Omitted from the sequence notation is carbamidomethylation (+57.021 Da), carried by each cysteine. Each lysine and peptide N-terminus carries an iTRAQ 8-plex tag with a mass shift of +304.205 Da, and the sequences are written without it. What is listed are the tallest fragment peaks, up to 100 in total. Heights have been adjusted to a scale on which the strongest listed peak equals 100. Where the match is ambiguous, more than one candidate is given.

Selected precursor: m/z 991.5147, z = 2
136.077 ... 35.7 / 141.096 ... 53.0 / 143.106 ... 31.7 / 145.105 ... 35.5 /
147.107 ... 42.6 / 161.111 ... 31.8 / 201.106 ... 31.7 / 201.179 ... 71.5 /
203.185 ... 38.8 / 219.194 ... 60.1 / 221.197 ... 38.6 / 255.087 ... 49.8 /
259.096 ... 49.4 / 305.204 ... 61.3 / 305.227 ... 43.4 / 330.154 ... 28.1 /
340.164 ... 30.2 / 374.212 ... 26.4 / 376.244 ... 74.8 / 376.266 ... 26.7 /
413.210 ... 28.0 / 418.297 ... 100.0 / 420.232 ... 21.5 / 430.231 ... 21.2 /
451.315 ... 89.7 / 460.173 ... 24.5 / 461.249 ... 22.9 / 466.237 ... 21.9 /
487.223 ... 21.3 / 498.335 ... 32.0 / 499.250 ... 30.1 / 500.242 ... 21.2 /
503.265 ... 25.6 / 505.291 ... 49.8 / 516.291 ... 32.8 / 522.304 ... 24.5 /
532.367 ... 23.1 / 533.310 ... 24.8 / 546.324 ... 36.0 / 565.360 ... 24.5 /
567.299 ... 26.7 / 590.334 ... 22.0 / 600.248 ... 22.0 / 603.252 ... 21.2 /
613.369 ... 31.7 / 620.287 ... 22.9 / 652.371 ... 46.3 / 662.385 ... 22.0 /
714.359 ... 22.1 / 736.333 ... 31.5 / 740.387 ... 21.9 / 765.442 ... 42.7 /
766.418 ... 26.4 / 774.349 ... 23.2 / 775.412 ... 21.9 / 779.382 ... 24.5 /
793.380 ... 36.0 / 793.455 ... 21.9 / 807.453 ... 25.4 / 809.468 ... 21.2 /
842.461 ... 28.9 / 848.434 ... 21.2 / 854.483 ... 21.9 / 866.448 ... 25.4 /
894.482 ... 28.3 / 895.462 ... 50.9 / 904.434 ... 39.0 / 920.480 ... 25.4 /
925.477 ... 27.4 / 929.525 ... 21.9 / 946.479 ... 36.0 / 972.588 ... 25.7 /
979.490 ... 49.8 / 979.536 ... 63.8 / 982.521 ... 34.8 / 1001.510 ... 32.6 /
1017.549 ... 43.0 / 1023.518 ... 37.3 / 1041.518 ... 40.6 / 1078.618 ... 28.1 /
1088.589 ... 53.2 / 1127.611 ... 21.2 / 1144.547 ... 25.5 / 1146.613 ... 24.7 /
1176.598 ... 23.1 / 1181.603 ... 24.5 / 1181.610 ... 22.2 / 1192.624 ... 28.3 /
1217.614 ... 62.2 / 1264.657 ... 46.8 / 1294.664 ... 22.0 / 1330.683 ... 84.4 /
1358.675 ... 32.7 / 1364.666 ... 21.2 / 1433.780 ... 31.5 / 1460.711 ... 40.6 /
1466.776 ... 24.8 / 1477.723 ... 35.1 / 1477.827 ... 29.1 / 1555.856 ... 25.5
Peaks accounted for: 516.291 [y4]; 904.434 [y8]; 1017.549 [y9]; 1088.589 [y10]; 1217.614 [y11]; 1330.683 [y12]; 376.244 [b1]; 505.291 [b2]; 652.371 [b3]; 765.442 [b4]; 894.482 [b5]; 1078.618 [b7]; 1466.776 [b11]; 1460.711 [y13-NH3]; 982.521 [precursor-H2O^2]
Candidate: AEFIEALSTAENQVR (0.99)
Modified residues: only the fixed ones; Elemental formula: C79[13C]7H140N23[15N]O29; Matched intensity: 20%; Bonds covered: 8 of 14; Order taken from the database: S8-E11, N12-R15

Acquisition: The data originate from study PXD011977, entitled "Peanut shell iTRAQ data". The sample comes from Arachis hypogaea. Conditions of this sample: run type: fraction series; material: shell; extract: high-pH reversed-phase peptide fraction; itraq channels: mixed treatment conditions. Protease: trypsin. Data were collected on TripleTOF 5600.